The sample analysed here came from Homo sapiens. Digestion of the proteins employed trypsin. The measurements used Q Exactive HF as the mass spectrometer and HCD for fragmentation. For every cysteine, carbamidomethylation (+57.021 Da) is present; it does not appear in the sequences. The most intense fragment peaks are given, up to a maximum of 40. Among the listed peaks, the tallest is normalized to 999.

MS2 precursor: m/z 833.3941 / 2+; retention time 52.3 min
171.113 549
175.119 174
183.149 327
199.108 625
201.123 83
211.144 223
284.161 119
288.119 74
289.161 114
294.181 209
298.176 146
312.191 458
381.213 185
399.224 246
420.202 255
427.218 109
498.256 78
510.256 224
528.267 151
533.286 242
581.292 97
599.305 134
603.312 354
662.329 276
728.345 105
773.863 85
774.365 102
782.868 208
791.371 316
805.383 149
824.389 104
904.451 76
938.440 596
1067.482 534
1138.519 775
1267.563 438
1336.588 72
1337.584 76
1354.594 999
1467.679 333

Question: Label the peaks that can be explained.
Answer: {"y11": 1354.594, "y9": 1138.519, "b2": 199.108, "y7": 938.440, "a2": 171.113, "y8": 1067.482, "b3": 312.191, "y10": 1267.563, "y12": 1467.679, "PL-CO internal": 183.149, "y6": 791.371, "y5": 662.329, "y3": 420.202, "b4": 399.224, "y4": 533.286, "b5-H2O": 510.256, "PL internal": 211.144, "b3-H2O": 294.181, "y13^2": 782.868, "b4-H2O": 381.213, "y1": 175.119, "b5": 528.267, "PLS internal": 298.176, "b6": 599.305, "y2": 289.161, "PLSE internal": 427.218, "b7": 728.345, "prec-H2O^2": 824.389, "y13-H2O^2 M+1": 774.365, "b6-H2O": 581.292, "y13-H2O^2": 773.863, "LS internal": 201.123, "PLSEA internal": 498.256, "y11-H2O M+1": 1337.584, "SEA internal": 288.119, "y11-H2O": 1336.588}

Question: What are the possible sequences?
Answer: TPLSEAEFEEIMNR
Estimated probability: 99%

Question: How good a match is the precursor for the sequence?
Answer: Taking 833.3931 as the calculated m/z, the error equals +1.2 ppm.

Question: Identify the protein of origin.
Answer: Cleavage and polyadenylation specificity factor subunit 6 (CPSF6, Q16630), residues 407 to 420.

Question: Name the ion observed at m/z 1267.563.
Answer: m/z: 1267.563 | Ion: y10 | Description: the last 10 residues (EAEFEEIMNR), charge 1+

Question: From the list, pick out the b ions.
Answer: b2, b3, b4, b5, b6 and b7.